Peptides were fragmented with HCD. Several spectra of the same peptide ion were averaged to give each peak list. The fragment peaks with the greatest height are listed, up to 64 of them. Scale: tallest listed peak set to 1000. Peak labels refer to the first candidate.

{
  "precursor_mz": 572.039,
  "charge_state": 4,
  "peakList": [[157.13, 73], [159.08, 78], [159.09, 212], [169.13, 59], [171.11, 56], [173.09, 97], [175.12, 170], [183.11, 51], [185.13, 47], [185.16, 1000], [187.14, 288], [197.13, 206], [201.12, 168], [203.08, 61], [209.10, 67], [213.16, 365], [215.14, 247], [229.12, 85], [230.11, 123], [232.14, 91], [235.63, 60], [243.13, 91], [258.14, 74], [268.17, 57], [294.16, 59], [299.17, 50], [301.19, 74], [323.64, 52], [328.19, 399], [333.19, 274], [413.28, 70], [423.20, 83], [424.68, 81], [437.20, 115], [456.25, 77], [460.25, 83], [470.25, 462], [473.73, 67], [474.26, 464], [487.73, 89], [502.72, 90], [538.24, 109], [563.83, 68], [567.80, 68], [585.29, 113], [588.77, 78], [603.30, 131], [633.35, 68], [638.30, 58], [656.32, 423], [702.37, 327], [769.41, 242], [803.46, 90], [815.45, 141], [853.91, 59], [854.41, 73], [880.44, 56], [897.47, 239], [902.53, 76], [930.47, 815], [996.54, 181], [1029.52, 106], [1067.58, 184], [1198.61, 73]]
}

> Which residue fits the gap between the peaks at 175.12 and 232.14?
Gap of 57.02 observed, consistent with residue mass 57.02 for glycine (G).

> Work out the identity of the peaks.
mz,ion
470.25,y4
656.32,y5
187.14,a2
333.19,y3
215.14,b2
769.41,y6
897.47,y7
159.09,imm(W)
197.13,b2-H2O
1067.58,y9
996.54,y8
175.12,y1
230.11,internal TAG
232.14,y2
854.41,y15^2+i
1198.61,y10
235.63,y4^2
853.91,y15^2
294.16,internal GVH
268.17,b3-H2O
880.44,y7-NH3
299.17,internal AVQ

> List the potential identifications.
ITAGVHAENGHMAVQLWHTGR 99%

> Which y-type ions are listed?
y1, y2, y3, y4, y5, y6, y7, y8, y9, y10 and y15.

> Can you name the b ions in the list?
b2.

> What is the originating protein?
N-ethylmaleimide reductase (nemA, P77258), residues 87 to 107.

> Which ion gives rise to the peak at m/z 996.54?
Peak m/z 996.54 -> y8: the last 8 residues (VQLWHTGR), charge 1+.